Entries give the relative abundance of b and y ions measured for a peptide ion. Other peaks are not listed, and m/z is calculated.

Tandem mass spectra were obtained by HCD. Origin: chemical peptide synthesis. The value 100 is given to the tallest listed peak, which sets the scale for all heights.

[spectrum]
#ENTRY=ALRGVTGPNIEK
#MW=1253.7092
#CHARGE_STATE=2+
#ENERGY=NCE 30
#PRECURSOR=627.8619
      m/z intensità assegnazione
-----------------------------
   147.11        53       y1+
   185.13         3       b2+
   276.16        46       y2+
   341.23        13       b3+
   376.72         7      b8++
   389.24        15       y3+
   433.75        47      b9++
   490.29        23     b10++
   497.32        19       b5+
   535.80         3     y10++
   554.81         6     b11++
   598.37        22       b6+
   600.34         3       y5+
   655.39        30       b7+
   657.36        10       y6+
   758.40        13       y7+
   866.48       100       b9+
   914.49        13       y9+
   979.57        53      b10+
  1108.61        65      b11+

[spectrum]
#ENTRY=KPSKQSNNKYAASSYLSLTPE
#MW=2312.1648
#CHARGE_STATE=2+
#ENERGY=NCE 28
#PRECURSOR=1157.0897
      m/z intensità assegnazione
-----------------------------
   226.15         2       b2+
   245.11        22       y2+
   313.19         1       b3+
   346.16         9       y3+
   441.28         2       b4+
   459.24         1       y4+
   569.34         1       b5+
   659.35         1     b12++
   659.36         1       y6+
   702.87         1     b13++
   746.38         2     b14++
   770.42         2       b7+
   827.91         7     b15++
   884.45        21     b16++
   884.46        21       b8+
   927.97        16     b17++
   984.51        34     b18++
  1012.55         8       b9+
  1035.04       100     b19++
  1044.52         1     y19++
  1083.56         3     b20++
  1093.04         1     y20++
  1175.62         3      b10+
  1246.65         4      b11+
  1317.69         4      b12+
  1404.72         2      b13+
  1654.82         2      b15+
  1767.90         1      b16+
  1968.02         1      b18+

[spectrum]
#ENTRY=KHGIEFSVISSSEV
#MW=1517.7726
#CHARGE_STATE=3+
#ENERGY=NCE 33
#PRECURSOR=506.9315
      m/z intensità assegnazione
-----------------------------
   118.09       100       y1+
   247.13         4       y2+
   266.16         6       b2+
   323.18         1       b3+
   356.69         4      b6++
   400.21        11      b7++
   449.74        33      b8++
   506.28        29      b9++
   549.80        14     b10++
   565.31         6       b5+
   593.32         3     b11++
   621.31         1       y6+
   636.83         2     b12++
   695.85         1     y13++
   701.35         3     b13++
   712.38         5       b6+
   799.41        11       b7+
   898.48        32       b8+
  1011.56        12       b9+
  1098.59         2      b10+

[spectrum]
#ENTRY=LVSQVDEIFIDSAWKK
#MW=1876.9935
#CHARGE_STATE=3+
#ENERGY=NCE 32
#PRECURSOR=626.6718
      m/z intensità assegnazione
-----------------------------
   147.11        25       y1+
   213.16        74       b2+
   275.21        17       y2+
   300.19         5       b3+
   310.18         2      y5++
   424.24         3      y7++
   428.25         3       b4+
   461.29        12       y3+
   497.77         8      y8++
   532.32         8       y4+
   554.31         6      y9++
   618.83         7     y10++
   619.36        31       y5+
   642.35         4       b6+
   676.35        18     y11++
   725.88        28     y12++
   734.38        46       y6+
   771.39         9       b7+
   789.91         9     y13++
   833.43       100     y14++
   847.47        37       y7+
   866.45         6     b15++
   882.96        16     y15++
   884.47        10       b8+
   994.54        61       y8+
  1107.62        19       y9+
  1236.66        10      y10+
  1351.69        26      y11+
  1450.76        17      y12+